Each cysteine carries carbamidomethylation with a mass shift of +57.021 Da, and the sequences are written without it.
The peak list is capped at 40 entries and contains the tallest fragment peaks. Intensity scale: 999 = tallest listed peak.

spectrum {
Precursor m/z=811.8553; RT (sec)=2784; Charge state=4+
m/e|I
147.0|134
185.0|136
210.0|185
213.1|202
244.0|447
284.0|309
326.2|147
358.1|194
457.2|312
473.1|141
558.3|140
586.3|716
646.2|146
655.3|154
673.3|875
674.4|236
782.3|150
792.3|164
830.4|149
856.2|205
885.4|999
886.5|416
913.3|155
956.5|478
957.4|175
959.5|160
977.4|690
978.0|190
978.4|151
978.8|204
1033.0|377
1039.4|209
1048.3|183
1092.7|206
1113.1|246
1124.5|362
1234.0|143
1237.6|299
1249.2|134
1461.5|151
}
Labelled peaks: nothing assigned
Ranked matches: no reliable match

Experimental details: Protease used: trypsin. Which fragmentation method? HCD. Fragments were measured at unit resolution, so match them within 0.5 m/z.